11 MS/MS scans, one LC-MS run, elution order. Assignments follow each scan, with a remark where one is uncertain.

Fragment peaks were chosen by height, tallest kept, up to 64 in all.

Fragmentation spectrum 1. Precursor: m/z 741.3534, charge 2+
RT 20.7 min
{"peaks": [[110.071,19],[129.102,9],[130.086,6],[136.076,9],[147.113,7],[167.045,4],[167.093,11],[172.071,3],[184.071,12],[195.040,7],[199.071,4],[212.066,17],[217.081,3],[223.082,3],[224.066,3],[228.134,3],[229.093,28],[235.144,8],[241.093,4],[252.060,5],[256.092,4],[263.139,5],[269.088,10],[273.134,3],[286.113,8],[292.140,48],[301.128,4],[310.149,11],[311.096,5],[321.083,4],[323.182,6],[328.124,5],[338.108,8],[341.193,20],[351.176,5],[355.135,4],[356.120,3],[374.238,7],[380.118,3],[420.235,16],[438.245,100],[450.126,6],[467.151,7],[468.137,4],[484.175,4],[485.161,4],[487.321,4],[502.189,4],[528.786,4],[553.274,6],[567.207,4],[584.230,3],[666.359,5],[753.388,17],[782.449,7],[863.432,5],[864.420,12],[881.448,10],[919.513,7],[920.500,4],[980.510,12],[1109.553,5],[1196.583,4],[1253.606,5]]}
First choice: NNGSEVQSLDPH[+57.0215]K - high
Explained peaks: 110.071 immonium H, 129.102 y1-H2O, 130.086 y1-NH3, 147.113 y1, 172.071 NG internal, 199.071 SE-H2O internal, 212.066 b2-NH3, 217.081 SE internal, 228.134 VQ internal, 229.093 b2, 269.088 b3-NH3, 286.113 b3, 292.140 PH[+57.0215] internal, 323.182 y2-H2O, 341.193 y2, 355.135 b4-H2O, 356.120 b4-NH3, 420.235 y3-H2O, 438.245 y3, 484.175 b5-H2O, 485.161 b5-NH3, 502.189 b5, 553.274 y4, 584.230 b6-NH3, 666.359 y5, 753.388 y6, 863.432 y7-H2O, 864.420 y7-NH3, 881.448 y7, 980.510 y8, 1109.553 y9, 1196.583 y10, 1253.606 y11

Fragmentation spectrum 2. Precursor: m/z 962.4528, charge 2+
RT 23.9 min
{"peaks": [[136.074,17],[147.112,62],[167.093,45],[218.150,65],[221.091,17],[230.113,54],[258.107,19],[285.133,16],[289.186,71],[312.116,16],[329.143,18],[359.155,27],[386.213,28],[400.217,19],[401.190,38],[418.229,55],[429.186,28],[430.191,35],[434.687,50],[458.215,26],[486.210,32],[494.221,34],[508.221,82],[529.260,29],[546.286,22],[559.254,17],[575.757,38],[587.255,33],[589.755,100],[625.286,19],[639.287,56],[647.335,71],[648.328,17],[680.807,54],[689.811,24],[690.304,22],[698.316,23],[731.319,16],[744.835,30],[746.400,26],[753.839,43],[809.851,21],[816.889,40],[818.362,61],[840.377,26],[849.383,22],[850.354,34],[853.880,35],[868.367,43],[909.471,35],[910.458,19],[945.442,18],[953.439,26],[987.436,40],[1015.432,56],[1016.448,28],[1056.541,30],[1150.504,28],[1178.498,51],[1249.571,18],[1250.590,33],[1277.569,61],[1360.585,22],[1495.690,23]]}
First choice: YGAHGTSH[+57.0215]FYVTQEAAK - moderate
Explained peaks: 136.074 immonium Y, 147.112 y1, 218.150 y2, 221.091 b2, 230.113 TQ internal, 258.107 QE internal, 289.186 y3, 329.143 QEA internal, 359.155 TQE internal, 400.217 y4-H2O, 401.190 a4, 418.229 y4, 429.186 b4, 430.191 TQEA internal, 434.687 b8++, 458.215 a5, 486.210 b5, 508.221 b9++, 529.260 y5-NH3, 546.286 y5, 587.255 b6, 589.755 b10++, 639.287 b11++, 647.335 y6, 680.807 b12-H2O++, 689.811 b12++, 744.835 b13-H2O++, 746.400 y7, 753.839 b13++, 809.851 b14-NH3++, 816.889 y14++, 818.362 b14++, 840.377 a8, 850.354 b8-H2O, 853.880 b15++, 868.367 b8, 909.471 y8, 953.439 parent-H2O++, 987.436 a9, 1015.432 b9, 1056.541 y9, 1150.504 a10, 1178.498 b10, 1249.571 a11, 1277.569 b11

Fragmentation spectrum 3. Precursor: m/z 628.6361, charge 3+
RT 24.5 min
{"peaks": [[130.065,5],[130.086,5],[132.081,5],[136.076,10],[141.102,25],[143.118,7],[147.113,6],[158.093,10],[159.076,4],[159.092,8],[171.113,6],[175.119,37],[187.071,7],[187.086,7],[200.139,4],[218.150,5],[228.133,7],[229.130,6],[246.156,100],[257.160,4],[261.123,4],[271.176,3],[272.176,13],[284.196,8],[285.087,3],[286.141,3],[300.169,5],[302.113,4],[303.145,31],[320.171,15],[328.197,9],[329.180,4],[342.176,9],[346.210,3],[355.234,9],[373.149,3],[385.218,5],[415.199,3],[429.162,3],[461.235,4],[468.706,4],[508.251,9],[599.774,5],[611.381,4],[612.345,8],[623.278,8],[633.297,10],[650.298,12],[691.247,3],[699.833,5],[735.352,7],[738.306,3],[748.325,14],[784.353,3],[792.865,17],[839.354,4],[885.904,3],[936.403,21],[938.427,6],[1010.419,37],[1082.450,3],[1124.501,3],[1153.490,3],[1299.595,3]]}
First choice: LWDAVTGQH[+57.0215]DKDDQAK - low; alternatively LWDAVTGQHDK[+57.0215]DDQAK - very low; alternatively LWDAVTGQHD[+57.0215]KDDQAK - very low; alternatively LWDAVTGQHDKD[+57.0215]DQAK - very low
Positional isomers that this scan does not fully resolve.
Explained peaks for the leading candidate: 130.086 y1-NH3, 147.113 y1, 159.092 immonium W, 200.139 y2-H2O, 218.150 y2, 272.176 a2, 300.169 b2, 328.197 y3-H2O, 329.180 y3-NH3, 346.210 y3, 415.199 b3, 461.235 y4, 599.774 y10++, 650.298 y11++, 699.833 y12++, 735.352 y13++, 784.353 y14-NH3++, 792.865 y14++, 885.904 y15++, 1124.501 y9-NH3, 1299.595 y11

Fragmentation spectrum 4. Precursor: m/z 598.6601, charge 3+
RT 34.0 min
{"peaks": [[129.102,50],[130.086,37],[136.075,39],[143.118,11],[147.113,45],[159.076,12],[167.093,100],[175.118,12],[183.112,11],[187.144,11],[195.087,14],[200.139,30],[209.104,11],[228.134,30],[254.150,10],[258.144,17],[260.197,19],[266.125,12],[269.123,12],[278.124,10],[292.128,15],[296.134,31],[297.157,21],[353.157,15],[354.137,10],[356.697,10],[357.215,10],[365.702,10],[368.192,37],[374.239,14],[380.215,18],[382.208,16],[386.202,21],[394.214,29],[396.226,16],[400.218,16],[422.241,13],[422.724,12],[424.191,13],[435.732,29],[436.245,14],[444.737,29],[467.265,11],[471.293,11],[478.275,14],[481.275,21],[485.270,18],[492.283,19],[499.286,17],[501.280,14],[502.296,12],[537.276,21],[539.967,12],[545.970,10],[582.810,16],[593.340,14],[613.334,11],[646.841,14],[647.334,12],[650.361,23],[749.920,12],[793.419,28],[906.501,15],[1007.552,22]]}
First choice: unidentified

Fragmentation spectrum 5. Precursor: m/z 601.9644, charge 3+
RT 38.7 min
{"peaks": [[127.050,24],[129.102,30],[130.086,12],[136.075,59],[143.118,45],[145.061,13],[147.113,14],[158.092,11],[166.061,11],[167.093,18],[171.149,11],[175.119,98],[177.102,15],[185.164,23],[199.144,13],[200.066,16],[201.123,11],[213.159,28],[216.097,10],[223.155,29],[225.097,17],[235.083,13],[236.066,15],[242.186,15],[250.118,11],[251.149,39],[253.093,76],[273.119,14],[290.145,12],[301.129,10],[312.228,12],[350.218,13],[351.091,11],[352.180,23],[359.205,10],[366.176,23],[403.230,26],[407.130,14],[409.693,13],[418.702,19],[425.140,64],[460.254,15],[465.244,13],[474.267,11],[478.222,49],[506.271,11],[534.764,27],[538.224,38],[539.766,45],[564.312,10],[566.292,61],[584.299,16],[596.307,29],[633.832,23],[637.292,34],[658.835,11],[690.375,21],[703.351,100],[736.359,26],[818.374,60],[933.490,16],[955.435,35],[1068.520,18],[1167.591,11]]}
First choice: [+57.0215]-DDHLVVLHDHYLDR - low; alternatively DDH[+57.0215]LVVLHDHYLDR - very low
Positional isomers that this scan does not fully resolve.
Explained peaks for the leading candidate: 136.075 immonium Y, 145.061 a1, 158.092 y1-NH3, 171.149 VV-CO internal, 175.119 y1, 185.164 LV-CO internal, 199.144 VV internal, 213.159 LV internal, 223.155 HL-CO internal, 225.097 DH-CO internal, 251.149 HL internal, 253.093 DH internal, 273.119 y2-NH3, 290.145 y2, 301.129 HY internal, 312.228 LVV internal, 350.218 HLV internal, 352.180 y5++, 366.176 DHL internal, 403.230 y3, 407.130 b3-H2O, 409.693 y6++, 425.140 b3, 465.244 DHLV internal, 478.222 y7++, 506.271 y12+++, 534.764 y8++, 538.224 b4, 566.292 y4, 584.299 y9++, 633.832 y10++, 637.292 b5, 690.375 y11++, 703.351 y5, 736.359 b6, 818.374 y6, 955.435 y7, 1068.520 y8, 1167.591 y9

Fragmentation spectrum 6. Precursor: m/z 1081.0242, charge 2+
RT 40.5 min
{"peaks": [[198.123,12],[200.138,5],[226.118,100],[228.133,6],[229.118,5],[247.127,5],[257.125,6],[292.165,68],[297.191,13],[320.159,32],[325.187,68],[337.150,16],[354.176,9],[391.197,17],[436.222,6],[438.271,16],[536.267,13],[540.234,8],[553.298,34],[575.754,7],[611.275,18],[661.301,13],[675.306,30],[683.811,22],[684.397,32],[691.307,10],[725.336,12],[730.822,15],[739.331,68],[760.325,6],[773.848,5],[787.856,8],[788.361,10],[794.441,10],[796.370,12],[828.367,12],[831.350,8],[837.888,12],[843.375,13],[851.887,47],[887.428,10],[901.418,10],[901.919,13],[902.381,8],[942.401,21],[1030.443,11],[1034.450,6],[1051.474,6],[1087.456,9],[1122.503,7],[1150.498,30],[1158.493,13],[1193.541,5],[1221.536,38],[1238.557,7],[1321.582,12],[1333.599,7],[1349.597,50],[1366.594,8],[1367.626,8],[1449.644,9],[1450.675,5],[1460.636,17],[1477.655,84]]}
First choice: [+57.0215]-VYAGNEHNHAAQQPQVLDI - moderate
Explained peaks: 198.123 QP-CO internal, 200.138 QV-CO internal, 226.118 QP internal, 228.133 QV internal, 229.118 y2-H2O, 247.127 y2, 257.125 QQ internal, 292.165 a2, 320.159 b2, 325.187 PQV internal, 354.176 QQP internal, 391.197 b3, 438.271 PQVL internal, 540.234 b9++, 553.298 PQVLD internal, 575.754 b10++, 611.275 b11++, 675.306 b12++, 684.397 y6, 691.307 b6, 730.822 b13-NH3++, 739.331 b13++, 787.856 b14++, 788.361 b14++ isotope, 794.441 y7-H2O, 828.367 b7, 843.375 b15-NH3++, 851.887 b15++, 901.418 b16++, 901.919 b16++ isotope, 942.401 b8, 1122.503 a10, 1150.498 b10, 1193.541 a11, 1221.536 b11, 1349.597 b12, 1460.636 b13-NH3, 1477.655 b13

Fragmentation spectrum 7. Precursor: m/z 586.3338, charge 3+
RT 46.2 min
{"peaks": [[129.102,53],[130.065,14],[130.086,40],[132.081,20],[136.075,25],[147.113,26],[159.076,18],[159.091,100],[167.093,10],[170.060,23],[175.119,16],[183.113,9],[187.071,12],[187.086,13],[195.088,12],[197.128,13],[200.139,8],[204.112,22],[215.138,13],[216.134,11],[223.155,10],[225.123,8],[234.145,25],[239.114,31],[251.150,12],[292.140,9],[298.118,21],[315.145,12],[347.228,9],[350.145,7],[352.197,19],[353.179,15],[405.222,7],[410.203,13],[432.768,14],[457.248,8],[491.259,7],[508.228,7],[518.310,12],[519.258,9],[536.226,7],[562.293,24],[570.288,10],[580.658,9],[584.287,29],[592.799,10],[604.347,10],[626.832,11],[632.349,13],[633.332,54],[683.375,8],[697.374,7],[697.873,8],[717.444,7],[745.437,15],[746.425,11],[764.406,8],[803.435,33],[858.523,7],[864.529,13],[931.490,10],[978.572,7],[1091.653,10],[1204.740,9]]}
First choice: WQTHLINPH[+57.0215]IILSK - moderate
Explained peaks: 129.102 y1-H2O, 130.086 y1-NH3, 147.113 y1, 159.091 immonium W, 216.134 y2-H2O, 234.145 y2, 298.118 b2-NH3, 315.145 b2, 347.228 y3, 352.197 THL internal, 405.222 PH[+57.0215]I internal, 432.768 y7++, 518.310 PH[+57.0215]II internal, 536.226 b4-NH3, 580.658 parent-NH3+++, 584.287 b9-NH3++, 592.799 b9++, 697.374 b11-NH3++, 697.873 b11-NH3++ isotope, 864.529 y7, 978.572 y8, 1091.653 y9, 1204.740 y10

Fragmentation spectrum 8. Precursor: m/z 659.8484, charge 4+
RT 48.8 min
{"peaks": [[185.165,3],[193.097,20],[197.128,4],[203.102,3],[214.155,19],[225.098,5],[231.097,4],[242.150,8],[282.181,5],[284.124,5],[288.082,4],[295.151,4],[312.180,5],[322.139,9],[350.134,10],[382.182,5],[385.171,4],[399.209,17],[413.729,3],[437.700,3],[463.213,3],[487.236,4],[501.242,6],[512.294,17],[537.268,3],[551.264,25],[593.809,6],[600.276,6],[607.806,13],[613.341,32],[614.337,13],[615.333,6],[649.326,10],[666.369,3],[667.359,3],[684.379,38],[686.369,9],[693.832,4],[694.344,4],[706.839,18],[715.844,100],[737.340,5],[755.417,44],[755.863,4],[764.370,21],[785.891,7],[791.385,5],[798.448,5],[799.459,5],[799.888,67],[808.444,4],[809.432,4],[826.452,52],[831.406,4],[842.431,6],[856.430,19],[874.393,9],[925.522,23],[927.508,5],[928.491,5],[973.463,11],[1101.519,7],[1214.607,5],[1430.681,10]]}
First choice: [+57.0215]-YELHHHVQITDPAIVAAATLSHR - moderate
Explained peaks: 193.097 a1, 214.155 QI-CO internal, 225.098 SH internal, 242.150 QI internal, 282.181 PAI internal, 284.124 DPA internal, 295.151 y2-NH3, 312.180 y2, 322.139 a2, 350.134 b2, 382.182 y3-NH3, 385.171 TDPA internal, 399.209 y3, 413.729 y8++, 437.700 b6++, 487.236 b7++, 512.294 y4, 551.264 b8++, 600.276 b4, 607.806 b9++, 613.341 y5, 649.326 b10-H2O++, 666.369 y6-H2O, 684.379 y6, 706.839 b11-H2O++, 715.844 b11++, 737.340 b5, 755.417 y7, 755.863 b12-NH3++, 764.370 b12++, 799.888 b13++, 808.444 y8-H2O, 809.432 y8-NH3, 826.452 y8, 856.430 b14++, 874.393 b6, 925.522 y9, 973.463 b7, 1101.519 b8, 1214.607 b9, 1430.681 b11

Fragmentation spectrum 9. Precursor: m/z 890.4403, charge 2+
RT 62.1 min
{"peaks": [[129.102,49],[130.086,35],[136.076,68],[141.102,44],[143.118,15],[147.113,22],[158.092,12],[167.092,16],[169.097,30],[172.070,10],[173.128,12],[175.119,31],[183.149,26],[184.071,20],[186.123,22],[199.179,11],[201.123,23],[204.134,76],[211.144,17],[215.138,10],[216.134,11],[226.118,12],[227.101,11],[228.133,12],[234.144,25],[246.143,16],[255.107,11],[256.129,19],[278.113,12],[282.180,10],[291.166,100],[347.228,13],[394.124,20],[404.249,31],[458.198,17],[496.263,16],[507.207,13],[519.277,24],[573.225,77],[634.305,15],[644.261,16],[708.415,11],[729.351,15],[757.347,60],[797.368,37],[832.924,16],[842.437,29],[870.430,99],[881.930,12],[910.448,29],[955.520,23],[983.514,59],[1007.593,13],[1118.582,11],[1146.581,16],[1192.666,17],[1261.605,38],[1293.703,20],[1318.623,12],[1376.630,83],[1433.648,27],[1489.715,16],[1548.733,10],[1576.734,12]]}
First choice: unknown

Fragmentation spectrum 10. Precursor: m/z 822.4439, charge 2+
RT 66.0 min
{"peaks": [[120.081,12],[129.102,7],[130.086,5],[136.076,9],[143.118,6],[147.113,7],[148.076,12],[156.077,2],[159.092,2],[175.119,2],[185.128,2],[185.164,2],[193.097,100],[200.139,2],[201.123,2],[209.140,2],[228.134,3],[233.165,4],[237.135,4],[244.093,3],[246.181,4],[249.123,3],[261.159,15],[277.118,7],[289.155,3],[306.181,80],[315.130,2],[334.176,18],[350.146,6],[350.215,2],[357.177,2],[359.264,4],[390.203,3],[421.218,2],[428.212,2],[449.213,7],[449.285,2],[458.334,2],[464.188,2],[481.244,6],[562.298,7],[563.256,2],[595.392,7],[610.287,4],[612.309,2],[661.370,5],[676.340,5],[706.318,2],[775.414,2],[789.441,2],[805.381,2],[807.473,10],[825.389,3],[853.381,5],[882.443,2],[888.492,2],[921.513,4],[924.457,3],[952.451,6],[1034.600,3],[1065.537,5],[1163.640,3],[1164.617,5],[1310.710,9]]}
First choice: [+57.0215]-YIFELNPDHVLVK - moderate
Explained peaks: 120.081 immonium F, 129.102 y1-H2O, 130.086 y1-NH3, 136.076 immonium Y, 147.113 y1, 193.097 a1, 200.139 LN-CO internal, 209.140 HV-CO internal, 228.134 LN internal, 233.165 IF-CO internal, 237.135 HV internal, 246.181 y2, 249.123 FE-CO internal, 261.159 IF internal, 277.118 FE internal, 306.181 a2, 334.176 b2, 350.146 PDH internal, 350.215 HVL internal, 357.177 ELN internal, 359.264 y3, 390.203 IFE internal, 449.213 PDHV internal, 449.285 HVLV internal, 458.334 y4, 464.188 NPDH internal, 481.244 b3, 562.298 PDHVL internal, 595.392 y5, 610.287 b4, 661.370 PDHVLV internal, 807.473 y7, 921.513 y8, 1034.600 y9, 1163.640 y10, 1310.710 y11

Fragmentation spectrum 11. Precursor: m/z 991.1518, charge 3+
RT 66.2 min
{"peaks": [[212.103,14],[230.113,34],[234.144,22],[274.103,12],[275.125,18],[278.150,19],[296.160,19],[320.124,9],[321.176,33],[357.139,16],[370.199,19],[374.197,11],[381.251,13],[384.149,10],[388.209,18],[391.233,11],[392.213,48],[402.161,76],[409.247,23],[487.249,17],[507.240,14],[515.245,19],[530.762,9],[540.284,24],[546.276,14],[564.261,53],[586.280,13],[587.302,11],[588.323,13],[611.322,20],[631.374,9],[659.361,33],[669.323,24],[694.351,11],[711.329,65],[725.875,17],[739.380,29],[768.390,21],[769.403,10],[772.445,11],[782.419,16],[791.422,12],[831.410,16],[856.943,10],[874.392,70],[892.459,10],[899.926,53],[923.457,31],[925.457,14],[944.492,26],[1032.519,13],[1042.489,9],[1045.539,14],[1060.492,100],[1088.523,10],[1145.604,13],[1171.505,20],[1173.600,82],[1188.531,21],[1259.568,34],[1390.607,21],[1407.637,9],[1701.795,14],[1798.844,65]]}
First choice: [+57.0215]-ATGDIATVHHLPPTLMAQWYFGDASSK - moderate
Explained peaks: 212.103 b2-H2O, 230.113 b2, 234.144 y2, 274.103 TGD internal, 275.125 HH internal, 278.150 PPT-H2O internal, 296.160 PPT internal, 320.124 FGD internal, 321.176 y3, 384.149 b4-H2O, 388.209 HHL internal, 392.213 y4, 402.161 b4, 487.249 a5, 507.240 y5, 515.245 b5, 530.762 b10++, 540.284 PPTLM internal, 564.261 y6, 586.280 b6, 587.302 b11++, 611.322 PPTLMA internal, 669.323 b7-H2O, 711.329 y7, 725.875 b14-H2O++, 768.390 b8-H2O, 782.419 b15-H2O++, 791.422 b15++, 856.943 b16++, 874.392 y8, 892.459 b17++, 899.926 y16++, 923.457 b9, 1145.604 a11, 1171.505 y10-NH3, 1173.600 b11, 1188.531 y10, 1259.568 y11, 1390.607 y12, 1701.795 y15, 1798.844 y16

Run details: The sample originates from Escherichia coli. Proteins were digested with trypsin. The measurements used Q Exactive as the mass spectrometer and HCD for fragmentation.